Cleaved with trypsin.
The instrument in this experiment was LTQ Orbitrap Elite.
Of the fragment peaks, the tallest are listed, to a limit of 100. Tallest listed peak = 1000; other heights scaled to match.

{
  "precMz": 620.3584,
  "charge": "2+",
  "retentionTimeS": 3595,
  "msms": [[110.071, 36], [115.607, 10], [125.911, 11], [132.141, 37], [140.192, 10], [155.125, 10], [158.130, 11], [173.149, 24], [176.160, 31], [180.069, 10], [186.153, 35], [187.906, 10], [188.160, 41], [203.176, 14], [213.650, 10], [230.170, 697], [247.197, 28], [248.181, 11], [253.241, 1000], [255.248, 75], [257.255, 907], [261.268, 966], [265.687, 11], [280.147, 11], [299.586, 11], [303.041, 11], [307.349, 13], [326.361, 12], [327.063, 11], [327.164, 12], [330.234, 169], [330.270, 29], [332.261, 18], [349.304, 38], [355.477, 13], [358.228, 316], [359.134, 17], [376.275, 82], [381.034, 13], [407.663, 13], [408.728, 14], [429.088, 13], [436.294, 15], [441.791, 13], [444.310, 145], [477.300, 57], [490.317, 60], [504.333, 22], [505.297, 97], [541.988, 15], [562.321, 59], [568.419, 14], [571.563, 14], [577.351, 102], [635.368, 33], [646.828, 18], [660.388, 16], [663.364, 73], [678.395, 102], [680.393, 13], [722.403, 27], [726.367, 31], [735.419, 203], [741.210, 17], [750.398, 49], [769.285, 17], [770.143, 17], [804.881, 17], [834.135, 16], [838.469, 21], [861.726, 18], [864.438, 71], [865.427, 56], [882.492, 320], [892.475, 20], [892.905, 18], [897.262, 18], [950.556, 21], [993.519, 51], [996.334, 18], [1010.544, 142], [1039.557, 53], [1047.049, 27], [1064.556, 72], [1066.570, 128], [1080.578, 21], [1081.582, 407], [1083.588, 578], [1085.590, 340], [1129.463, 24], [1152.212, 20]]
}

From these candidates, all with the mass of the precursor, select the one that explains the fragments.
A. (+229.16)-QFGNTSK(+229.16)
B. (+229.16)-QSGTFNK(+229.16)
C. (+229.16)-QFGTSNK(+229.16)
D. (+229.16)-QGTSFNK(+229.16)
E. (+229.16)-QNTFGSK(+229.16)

Option C, (+229.16)-QFGTSNK(+229.16). Counting the matched b and y ions gives 8 for A, 6 for B, 12 for C, 6 for D and 4 for E.

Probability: 0.99
Fragment assignments:
230.170: whole tag
330.234: a1
358.228: b1
376.275: y1
477.300: a2
490.317: y2
505.297: b2
562.321: b3
577.351: y3
635.368: a4
660.388: y4-H2O
663.364: b4
678.395: y4
722.403: a5
735.419: y5
750.398: b5
864.438: b6
882.492: y6